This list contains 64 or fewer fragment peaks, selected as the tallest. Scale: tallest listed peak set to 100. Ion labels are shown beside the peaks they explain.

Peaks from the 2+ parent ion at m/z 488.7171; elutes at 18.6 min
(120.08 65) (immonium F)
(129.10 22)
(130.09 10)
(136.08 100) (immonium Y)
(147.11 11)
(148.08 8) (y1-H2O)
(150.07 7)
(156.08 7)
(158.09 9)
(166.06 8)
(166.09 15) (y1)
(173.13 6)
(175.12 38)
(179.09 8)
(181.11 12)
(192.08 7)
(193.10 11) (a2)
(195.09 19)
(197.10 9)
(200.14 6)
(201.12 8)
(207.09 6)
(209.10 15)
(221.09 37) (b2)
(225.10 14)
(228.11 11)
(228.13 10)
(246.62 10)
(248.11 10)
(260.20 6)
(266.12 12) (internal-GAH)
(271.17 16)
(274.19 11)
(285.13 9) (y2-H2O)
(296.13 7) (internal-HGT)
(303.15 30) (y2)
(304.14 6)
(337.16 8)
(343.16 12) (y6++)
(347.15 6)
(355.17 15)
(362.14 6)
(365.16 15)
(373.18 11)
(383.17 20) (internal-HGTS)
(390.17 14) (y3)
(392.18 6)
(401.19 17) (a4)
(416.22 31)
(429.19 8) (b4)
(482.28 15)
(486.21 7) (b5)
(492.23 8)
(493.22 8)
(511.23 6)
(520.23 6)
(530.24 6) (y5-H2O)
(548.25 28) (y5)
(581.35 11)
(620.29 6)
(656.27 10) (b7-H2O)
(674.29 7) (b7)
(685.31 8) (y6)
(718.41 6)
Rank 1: YGAHGTSHF
Confidence in the match: confident, 99%
Modified residues: none
Monoisotopic mass: 975.4199 Da
Intensity explained: 48%
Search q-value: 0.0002
From protein: Acetate kinase (ackA, B4EZD9)
Protein positions: 179-187
Neutral mass: 975.420 Da
Termini: one end was not made by the enzyme

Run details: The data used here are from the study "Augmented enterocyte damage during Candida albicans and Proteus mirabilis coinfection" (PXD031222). The study covers Candida albicans and Proteus mirabilis HI4320. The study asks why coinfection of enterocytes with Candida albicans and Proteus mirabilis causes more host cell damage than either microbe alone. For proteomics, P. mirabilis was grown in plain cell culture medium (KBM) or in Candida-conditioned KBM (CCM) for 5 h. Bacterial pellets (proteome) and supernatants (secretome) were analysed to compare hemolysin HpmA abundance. Recorded for this sample: strain: HI4320; medium: KBM cell culture medium; treatment: none (unconditioned medium); time: 5 h. The proteins had been digested by trypsin. Measured on Q Exactive HF.